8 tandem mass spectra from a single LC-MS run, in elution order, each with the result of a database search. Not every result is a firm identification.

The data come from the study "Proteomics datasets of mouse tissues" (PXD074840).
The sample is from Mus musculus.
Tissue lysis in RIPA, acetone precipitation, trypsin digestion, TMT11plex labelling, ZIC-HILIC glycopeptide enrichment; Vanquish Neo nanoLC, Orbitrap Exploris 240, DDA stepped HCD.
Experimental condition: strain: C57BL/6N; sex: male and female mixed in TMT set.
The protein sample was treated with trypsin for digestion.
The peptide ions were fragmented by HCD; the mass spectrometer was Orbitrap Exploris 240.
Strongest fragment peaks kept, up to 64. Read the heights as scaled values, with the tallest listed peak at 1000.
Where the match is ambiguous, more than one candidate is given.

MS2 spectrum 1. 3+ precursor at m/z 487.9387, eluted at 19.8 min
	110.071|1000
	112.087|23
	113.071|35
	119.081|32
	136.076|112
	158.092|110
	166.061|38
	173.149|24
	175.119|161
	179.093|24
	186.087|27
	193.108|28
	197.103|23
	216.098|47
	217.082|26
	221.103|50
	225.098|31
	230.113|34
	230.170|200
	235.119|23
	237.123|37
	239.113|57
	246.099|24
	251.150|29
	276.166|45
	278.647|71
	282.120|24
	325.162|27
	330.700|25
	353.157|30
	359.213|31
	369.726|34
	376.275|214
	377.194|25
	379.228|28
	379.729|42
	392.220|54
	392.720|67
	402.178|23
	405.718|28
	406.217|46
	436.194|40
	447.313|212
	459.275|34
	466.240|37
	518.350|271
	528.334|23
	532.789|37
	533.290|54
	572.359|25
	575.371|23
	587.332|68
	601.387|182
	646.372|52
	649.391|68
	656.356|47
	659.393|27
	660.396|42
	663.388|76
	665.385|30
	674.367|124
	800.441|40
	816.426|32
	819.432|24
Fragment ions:
110.071 imm(H)
221.103 b2-H2O
230.170 cleaved tag
239.113 b2
325.162 a3
353.157 b3
376.275 y1
466.240 b4
663.388 y4
800.441 y5
Peptide matches:
  HTNLVPHGTEK(+229.16) (confidence 0.75)

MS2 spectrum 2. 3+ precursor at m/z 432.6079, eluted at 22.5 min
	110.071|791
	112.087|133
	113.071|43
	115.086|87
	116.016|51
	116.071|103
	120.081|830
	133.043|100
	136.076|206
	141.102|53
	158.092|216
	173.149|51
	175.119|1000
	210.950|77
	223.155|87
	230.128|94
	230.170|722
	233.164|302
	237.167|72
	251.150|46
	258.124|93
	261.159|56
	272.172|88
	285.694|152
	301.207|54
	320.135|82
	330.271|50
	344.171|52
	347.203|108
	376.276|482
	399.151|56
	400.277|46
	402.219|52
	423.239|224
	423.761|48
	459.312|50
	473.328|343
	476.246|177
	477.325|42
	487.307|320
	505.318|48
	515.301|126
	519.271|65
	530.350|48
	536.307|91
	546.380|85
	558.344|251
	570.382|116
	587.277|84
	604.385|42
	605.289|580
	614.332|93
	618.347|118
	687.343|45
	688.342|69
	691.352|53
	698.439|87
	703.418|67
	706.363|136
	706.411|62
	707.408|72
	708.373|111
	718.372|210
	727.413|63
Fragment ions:
230.170 cleaved tag
237.167 y2^2
285.694 y3^2
330.271 a1
376.276 y1
459.312 a2
473.328 y2
487.307 b2
530.350 a3
558.344 b3
570.382 y3
Peptide matches:
  K(+229.16)EAPAPPK(+229.16) (confidence 0.40)

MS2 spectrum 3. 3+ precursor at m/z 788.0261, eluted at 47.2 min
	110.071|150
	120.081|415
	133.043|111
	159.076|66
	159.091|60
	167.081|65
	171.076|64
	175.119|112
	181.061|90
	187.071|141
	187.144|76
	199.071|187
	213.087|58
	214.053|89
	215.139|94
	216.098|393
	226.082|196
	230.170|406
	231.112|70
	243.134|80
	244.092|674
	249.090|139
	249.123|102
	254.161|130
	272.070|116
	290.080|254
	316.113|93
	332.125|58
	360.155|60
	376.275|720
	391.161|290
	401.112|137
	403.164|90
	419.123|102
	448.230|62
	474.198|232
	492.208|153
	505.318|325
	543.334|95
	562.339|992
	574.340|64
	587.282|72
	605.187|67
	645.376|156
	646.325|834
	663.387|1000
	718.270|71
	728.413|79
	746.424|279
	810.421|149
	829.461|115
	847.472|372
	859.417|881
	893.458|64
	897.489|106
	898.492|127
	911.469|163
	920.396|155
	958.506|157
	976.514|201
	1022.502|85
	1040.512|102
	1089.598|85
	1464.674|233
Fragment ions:
120.081 imm(F)
133.043 imm(C(cam))
159.076 internal TG
187.071 internal GE
187.144 internal TL-CO
215.139 internal TL
216.098 a2
226.082 b2-H2O
230.170 cleaved tag
231.112 internal FT-H2O
243.134 internal EL
244.092 b2
249.090 internal TM(+15.99)
249.123 internal FT
272.070 internal EC(+57.02)-H2O
290.080 internal EC(+57.02)
316.113 internal GEE
376.275 y1
391.161 b3
401.112 internal EEC(+57.02)-H2O
403.164 internal C(+57.02)EL
419.123 internal EEC(+57.02)
474.198 b4-H2O
492.208 b4
505.318 y2
562.339 y3
587.282 b5-H2O
645.376 y4-H2O
663.387 y4
746.424 y5-CH4SO
810.421 y5
847.472 y6-CH4SO
893.458 y6-H2O
911.469 y6
920.396 b8
976.514 y7-CH4SO
1022.502 y7-H2O
1040.512 y7
1089.598 y8-CH4SO
Peptide matches:
  NEFTLGEEC(+57.02)ELETM(+15.99)TGEK(+229.16) (confidence 0.99)
Mods: carbamidomethylation on C9, oxidation on M14 and a TMT 6/10/11-plex tag on K18
Chemical formula: C95[13C]4H157N22[15N]O39S2
Error: +0.4 ppm

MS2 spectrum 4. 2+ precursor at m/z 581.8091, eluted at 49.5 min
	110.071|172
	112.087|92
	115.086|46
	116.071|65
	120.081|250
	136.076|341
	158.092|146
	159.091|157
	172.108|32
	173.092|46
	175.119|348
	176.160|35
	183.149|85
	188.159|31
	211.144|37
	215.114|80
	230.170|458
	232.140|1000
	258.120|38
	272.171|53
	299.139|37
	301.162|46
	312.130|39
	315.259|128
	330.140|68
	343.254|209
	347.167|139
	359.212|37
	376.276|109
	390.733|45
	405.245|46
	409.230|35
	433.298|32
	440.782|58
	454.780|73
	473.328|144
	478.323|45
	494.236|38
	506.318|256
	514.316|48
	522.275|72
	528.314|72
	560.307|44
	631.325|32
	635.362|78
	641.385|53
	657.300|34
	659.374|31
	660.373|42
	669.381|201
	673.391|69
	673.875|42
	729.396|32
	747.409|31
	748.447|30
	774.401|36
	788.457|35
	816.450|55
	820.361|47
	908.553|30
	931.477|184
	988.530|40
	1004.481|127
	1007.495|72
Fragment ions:
112.087 imm(R-NH3)
120.081 imm(F)
136.076 imm(Y)
158.092 y1-NH3
175.119 y1
215.114 y2-NH3
230.170 cleaved tag
232.140 y2
315.259 a1
330.140 y3-NH3
343.254 b1
347.167 y3
478.323 a2
494.236 y4
506.318 b2
641.385 a3
657.300 y5
669.381 b3
788.457 a4
816.450 b4
820.361 y6
931.477 b5
Peptide matches:
  (+229.16)-LYYFN(+0.98)GR (confidence 0.99)
Mods: a TMT 6/10/11-plex tag on the N-terminus and deamidation on N5
Chemical formula: C53[13C]4H80N11[15N]O14
Error: +1.3 ppm

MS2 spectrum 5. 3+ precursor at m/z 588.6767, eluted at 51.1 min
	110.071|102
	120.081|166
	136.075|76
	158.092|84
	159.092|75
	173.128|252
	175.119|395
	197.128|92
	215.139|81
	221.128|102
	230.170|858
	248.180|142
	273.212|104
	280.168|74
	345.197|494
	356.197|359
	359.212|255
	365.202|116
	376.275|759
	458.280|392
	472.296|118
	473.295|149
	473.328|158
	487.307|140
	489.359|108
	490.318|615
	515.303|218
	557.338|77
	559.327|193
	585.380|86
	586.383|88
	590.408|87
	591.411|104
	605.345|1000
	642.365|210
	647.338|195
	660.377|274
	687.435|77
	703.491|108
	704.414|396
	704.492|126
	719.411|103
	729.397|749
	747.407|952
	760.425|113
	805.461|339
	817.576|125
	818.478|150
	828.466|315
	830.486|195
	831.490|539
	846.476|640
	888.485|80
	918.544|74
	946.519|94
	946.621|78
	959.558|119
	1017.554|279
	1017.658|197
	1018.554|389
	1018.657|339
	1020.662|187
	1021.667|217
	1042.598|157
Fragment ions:
197.128 internal IT-H2O
215.139 internal IT
230.170 cleaved tag
345.197 b1
376.275 y1
458.280 b2
473.295 y2-NH3
490.318 y2
559.327 b3
605.345 y3
642.365 b4-H2O
660.377 b4
704.414 y4
719.411 a5
729.397 b5-H2O
747.407 b5
805.461 y5
818.478 a6
828.466 b6-H2O
846.476 b6
918.544 y6
959.558 b7
1042.598 b8-H2O
Peptide matches:
  (+229.16)-DITTSVLTVN(+0.98)NK(+229.16) (confidence 0.99)
Mods: a TMT 6/10/11-plex tag on the N-terminus, deamidation on N10 and a TMT 6/10/11-plex tag on K12
Chemical formula: C71[13C]8H136N16[15N]2O26
Error: +0.0 ppm

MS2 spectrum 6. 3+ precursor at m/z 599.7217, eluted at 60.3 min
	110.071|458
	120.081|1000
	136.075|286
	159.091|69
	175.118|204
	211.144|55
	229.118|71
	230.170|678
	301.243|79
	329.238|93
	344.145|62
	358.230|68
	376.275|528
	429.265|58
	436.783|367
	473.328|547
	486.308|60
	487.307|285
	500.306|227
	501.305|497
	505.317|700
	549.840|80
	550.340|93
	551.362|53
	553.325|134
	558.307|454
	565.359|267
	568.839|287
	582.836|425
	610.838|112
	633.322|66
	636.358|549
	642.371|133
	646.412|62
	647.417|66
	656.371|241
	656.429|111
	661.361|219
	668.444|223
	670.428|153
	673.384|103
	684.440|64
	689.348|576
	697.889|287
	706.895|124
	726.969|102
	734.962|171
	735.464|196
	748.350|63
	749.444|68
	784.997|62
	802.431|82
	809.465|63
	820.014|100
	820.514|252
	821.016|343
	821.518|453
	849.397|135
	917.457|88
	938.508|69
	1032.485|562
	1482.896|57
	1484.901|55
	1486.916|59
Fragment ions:
159.091 imm(W)
175.118 y1
230.170 cleaved tag
301.243 a1
329.238 b1
487.307 b3
565.359 b6^2
647.417 y9-NH3^2
668.444 y6
670.428 b8^2
673.384 b4
684.440 y10^2
726.969 b9^2
734.962 y11^2
735.464 y11^2 iso1
Peptide matches:
  (+229.16)-VTGWVK(+229.16)PIIIGR (confidence 0.90)
Mods: a TMT 6/10/11-plex tag on the N-terminus and a TMT 6/10/11-plex tag on K6
Chemical formula: C80[13C]8H147N19[15N]2O18
Error: -0.5 ppm

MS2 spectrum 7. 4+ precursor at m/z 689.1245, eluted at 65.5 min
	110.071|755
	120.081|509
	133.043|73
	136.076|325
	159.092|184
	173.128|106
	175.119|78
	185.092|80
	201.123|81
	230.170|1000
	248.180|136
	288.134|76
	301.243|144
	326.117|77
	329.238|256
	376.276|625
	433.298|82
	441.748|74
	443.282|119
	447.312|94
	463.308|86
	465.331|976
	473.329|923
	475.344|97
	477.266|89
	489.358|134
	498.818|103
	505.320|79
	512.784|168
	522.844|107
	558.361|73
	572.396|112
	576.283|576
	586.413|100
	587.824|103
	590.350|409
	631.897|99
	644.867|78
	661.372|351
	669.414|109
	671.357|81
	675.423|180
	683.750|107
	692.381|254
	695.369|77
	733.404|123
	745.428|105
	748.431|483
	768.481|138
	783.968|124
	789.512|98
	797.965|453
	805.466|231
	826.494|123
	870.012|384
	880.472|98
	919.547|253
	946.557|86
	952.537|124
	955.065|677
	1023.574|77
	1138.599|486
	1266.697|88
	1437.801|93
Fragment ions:
110.071 imm(H)
120.081 imm(F)
159.092 imm(W)
230.170 cleaved tag
376.276 y1
441.748 b6^2
477.266 b7^2
505.320 y2
512.784 b8^2
733.404 y5
745.428 b5
880.472 y6
1437.801 b12
Peptide matches:
  (+229.16)-SLDVTHAALVNSLWHFGGNEK(+229.16) (confidence 0.90)
Mods: a TMT 6/10/11-plex tag on the N-terminus and a TMT 6/10/11-plex tag on K21
Chemical formula: C119[13C]8H195N31[15N]2O35
Error: -0.5 ppm

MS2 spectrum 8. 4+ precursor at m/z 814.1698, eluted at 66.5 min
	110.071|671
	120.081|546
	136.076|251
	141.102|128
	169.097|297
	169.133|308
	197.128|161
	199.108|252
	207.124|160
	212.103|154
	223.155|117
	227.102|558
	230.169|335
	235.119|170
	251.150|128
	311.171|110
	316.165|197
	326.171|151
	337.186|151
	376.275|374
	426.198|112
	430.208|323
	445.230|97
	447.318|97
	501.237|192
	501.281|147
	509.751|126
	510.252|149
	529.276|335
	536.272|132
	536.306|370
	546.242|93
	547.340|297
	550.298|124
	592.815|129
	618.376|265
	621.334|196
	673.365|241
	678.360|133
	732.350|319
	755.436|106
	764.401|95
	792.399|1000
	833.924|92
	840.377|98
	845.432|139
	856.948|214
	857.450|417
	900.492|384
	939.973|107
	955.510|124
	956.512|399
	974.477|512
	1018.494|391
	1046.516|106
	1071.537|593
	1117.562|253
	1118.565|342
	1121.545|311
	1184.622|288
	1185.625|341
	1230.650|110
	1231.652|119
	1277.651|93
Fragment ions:
110.071 imm(H)
120.081 imm(F)
136.076 imm(Y)
230.169 cleaved tag
311.171 internal PNV
337.186 y3^2
376.275 y1
426.198 internal PNVD
536.306 y2
673.365 y3
732.350 b4
833.924 b12^2
845.432 b5
900.492 y6
974.477 b6
1046.516 b16^2
1121.545 b7
1277.651 y9
Peptide matches:
  (+229.16)-SNWDLEFPHPTLPNVDYVGGLHC(+57.02)K(+229.16) (confidence 0.90)
Mods: a TMT 6/10/11-plex tag on the N-terminus, carbamidomethylation on C23 and a TMT 6/10/11-plex tag on K24
Chemical formula: C143[13C]8H223N35[15N]2O41S
Error: +2.1 ppm